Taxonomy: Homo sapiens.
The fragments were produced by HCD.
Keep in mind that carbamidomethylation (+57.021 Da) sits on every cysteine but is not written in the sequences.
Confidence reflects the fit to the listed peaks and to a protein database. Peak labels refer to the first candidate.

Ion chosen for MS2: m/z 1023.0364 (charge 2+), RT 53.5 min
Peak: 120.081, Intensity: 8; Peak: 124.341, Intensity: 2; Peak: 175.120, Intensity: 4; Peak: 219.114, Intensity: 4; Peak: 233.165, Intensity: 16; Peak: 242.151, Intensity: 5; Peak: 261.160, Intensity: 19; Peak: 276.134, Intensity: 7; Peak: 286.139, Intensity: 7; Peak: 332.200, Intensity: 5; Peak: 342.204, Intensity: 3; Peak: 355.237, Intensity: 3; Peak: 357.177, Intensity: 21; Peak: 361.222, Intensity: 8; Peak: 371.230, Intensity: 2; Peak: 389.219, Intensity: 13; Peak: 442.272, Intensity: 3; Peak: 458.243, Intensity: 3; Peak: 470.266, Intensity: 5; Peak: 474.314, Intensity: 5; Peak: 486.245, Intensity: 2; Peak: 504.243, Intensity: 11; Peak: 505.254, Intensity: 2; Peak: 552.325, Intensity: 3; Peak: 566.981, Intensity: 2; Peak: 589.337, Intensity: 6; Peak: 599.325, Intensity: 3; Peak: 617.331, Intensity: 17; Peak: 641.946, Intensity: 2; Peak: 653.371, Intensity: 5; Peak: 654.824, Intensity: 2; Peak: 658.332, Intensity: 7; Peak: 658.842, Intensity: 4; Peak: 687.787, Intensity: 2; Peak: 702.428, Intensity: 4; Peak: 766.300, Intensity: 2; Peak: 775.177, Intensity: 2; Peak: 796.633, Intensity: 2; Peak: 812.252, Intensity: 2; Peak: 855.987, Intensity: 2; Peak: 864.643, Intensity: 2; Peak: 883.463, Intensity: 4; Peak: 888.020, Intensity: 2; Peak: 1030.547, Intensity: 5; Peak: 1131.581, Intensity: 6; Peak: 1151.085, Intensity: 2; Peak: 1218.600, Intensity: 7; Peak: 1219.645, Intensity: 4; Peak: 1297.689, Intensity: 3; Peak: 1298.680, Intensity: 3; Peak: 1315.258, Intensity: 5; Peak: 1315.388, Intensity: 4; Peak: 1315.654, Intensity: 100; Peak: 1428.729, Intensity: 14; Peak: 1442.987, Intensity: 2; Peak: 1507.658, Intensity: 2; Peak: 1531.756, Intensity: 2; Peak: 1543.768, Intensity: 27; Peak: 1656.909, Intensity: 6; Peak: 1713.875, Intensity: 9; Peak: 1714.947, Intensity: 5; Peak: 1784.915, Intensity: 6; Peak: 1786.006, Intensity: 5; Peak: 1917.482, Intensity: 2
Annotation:
- y1 +R, 175.120
- y5, 653.371
- y7 +TE, 883.463
- y9 +TF, 1131.581
- y10 +S, 1218.600
- y11 +P, 1315.654
- y11²⁺, 658.332
- y12 +L, 1428.729
- y13 +D, 1543.768
- y15 +GL, 1713.875
- y16 +A, 1784.915
- b2 +IF, 261.160
- b3 +A, 332.200
- b4 +G, 389.219
- b6 +LD, 617.331
- b6-H2O, 599.325
- a2, 233.165
- a4, 361.222
- a6, 589.337
- int(FA), 219.114
- int(AGL), 242.151
- int(FAG), 276.134
- int(GLD), 286.139
- int(LDL), 342.204
- int(AGLD), 357.177
- immonium F, 120.081
Proposed peptides: {"IFAGLDLPSTFTETTLYR": 0.99}
Chemical formula: C95H145N21O29
Theoretical neutral mass: 2044.0517 Da
Precursor error: +3.2 ppm
Intensity explained: 74%
Bonds covered: 11 of 17
Source protein: Thyroglobulin (TG, P01266)
Order not shown by the fragments: I1-F2, T10-F11, T12-E13, T14-Y17